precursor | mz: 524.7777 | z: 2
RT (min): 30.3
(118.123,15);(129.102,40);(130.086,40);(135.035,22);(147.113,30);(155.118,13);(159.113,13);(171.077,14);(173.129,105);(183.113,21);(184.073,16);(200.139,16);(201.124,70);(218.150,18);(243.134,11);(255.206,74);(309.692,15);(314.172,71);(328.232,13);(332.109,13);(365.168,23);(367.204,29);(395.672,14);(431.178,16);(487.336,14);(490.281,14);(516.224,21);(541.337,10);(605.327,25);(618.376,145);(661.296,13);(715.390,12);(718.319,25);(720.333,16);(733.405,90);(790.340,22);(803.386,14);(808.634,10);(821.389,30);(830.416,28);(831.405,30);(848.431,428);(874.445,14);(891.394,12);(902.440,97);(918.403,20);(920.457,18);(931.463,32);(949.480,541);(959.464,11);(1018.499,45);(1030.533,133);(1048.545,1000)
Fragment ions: y1 +K 147.113; y2 +A 218.150; y4 +RI 487.336; y5 +M 618.376; y5 2+ 309.692; y6 +D 733.405; y6 2+ 367.204; y7 +D 848.431; y8 +T 949.480; b2 +VT 201.124; b4 +DD 431.178; b6 +MR 718.319; b7 +I 831.405; b8 +A 902.440; y1-H2O 129.102; y1-NH3 130.086; y2-H2O 200.139; y6-H2O 715.390; y7-H2O 830.416; y8-H2O 931.463; b2-H2O 183.113; a2 173.129; a8 874.445; precursor 1048.545; internal-TDD 332.109
Proposed peptide: VTDDMRIAK
Probability correct: 0.99
Modifications: none
Calculated monoisotopic mass: 1047.5383 Da
Mass error: +2.4 ppm
Intensity explained: 80%
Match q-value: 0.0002
From protein: Retinal dehydrogenase 2 (ALDH1A2, O94788)
Position in protein: 407-415
Protein's organism: Homo sapiens
Measured neutral mass: 1047.541 Da
Order not shown by the fragments: none

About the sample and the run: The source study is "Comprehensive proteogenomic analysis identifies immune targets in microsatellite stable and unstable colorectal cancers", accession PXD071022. The sample analysed here came from Homo sapiens. Conditions of this sample: material: primary tumor tissue (colon); clinical group: gastrointestinal stromal tumor; extract: HLA class I peptides (W6/32 immunoprecipitation). Sample preparation did not include digestion with a protease. The data come from Orbitrap Ascend.